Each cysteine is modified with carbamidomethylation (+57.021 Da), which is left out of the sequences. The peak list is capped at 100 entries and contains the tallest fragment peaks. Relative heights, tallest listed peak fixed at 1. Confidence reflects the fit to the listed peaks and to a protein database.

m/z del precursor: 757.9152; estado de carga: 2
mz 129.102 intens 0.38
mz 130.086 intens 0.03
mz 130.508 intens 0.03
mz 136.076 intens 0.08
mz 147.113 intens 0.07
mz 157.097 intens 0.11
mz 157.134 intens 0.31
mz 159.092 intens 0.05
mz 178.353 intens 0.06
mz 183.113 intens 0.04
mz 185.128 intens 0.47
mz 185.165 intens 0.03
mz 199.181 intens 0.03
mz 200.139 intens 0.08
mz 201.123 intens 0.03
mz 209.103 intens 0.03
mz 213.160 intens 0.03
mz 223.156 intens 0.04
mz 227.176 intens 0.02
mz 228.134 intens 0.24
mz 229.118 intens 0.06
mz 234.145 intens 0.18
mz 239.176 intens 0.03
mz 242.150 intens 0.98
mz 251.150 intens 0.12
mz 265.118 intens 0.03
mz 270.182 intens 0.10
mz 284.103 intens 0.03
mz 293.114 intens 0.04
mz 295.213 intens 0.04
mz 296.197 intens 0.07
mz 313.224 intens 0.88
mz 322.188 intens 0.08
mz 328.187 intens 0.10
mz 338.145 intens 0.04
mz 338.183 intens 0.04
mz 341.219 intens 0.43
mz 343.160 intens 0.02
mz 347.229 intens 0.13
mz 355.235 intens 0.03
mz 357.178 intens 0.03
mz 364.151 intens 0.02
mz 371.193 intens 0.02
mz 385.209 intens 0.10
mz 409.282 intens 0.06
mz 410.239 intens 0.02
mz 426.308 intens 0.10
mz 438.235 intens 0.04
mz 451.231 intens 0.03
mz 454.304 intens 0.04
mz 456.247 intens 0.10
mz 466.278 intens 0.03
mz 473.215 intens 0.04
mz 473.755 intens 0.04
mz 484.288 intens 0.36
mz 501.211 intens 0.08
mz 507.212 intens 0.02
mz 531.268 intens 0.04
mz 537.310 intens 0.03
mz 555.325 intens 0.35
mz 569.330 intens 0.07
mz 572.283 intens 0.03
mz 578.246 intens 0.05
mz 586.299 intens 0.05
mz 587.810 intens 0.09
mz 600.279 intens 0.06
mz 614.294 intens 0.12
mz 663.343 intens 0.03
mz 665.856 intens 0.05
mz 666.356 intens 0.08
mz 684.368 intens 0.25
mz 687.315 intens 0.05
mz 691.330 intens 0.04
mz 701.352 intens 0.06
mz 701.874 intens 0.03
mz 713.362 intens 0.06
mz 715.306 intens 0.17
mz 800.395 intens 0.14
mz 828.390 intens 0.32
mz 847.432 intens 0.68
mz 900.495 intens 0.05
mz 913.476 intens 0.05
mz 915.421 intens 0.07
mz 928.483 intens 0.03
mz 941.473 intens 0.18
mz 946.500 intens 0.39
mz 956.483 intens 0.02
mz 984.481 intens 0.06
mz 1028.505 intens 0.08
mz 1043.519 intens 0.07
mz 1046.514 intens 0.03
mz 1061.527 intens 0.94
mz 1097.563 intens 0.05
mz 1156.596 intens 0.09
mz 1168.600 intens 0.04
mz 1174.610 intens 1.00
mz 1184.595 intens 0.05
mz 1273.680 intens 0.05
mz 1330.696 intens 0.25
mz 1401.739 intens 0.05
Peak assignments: y1 +K 147.113, y2 +S 234.145, y3 +L 347.229, y4 +H 484.288, y5 +A 555.325, y6 +E 684.368, y7 +Y 847.432, y8 +V 946.500, y8++ 473.755, y9 +D 1061.527, y9++ 531.268, y10 +L 1174.610, y10++ 587.810, y11 +V 1273.680, y12 +G 1330.696, y12++ 665.856, y13 +A 1401.739, b2 +LA 185.128, b3 +G 242.150, b4 +V 341.219, b5 +L 454.304, b6 +D 569.330, b11 1168.600, y1-H2O 129.102, y1-NH3 130.086, y4-H2O 466.278, y5-H2O 537.310, y6-H2O 666.356, y8-H2O 928.483, y9-H2O 1043.519, y10-H2O 1156.596, a2 157.134, a4 313.224, a5 426.308, int(GV) 157.097, int(LS-H2O) 183.113, int(VL-CO) 185.165, int(LS) 201.123, int(AH) 209.103, int(VL) 213.160, int(HL-CO) 223.156, int(AGV) 228.134, int(LD) 229.118, int(HL) 251.150, int(YE-CO) 265.118, int(GVL) 270.182, int(YE) 293.114, int(AHL) 322.188, int(VLD) 328.187, int(EAH) 338.145, int(HLS) 338.183, int(YEA) 364.151, int(GVLD) 385.209, int(EAHL) 451.231, int(YEAH) 501.211, int(DVYE) 507.212, Imm-Y 136.076
Best match: LAGVLDVYEAHLSK, probability 0.99
PTMs: none | Monoisotopic mass: 1513.8140 Da | Matched intensity: 80% | Backbone bonds with an ion: 13 of 13 | Protein: Glutathione S-transferase F9 (GSTF9, O80852) | Protein's organism: Arabidopsis thaliana

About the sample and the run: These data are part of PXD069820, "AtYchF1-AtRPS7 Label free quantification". The specimen is from Arabidopsis thaliana. Label-free proteomics of Arabidopsis seedlings overexpressing AtYchF1 or AtRPS7 in their respective knockdown mutant backgrounds. Lines expressing interaction-deficient mutant forms are included to assess the functional significance of the YchF1–RPS7 interaction, with Columbia wild type as a control. Experimental condition: material: whole seedlings; time: 11 days old. Digested with trypsin. Instrument = Orbitrap Fusion Lumos; fragmentation = HCD.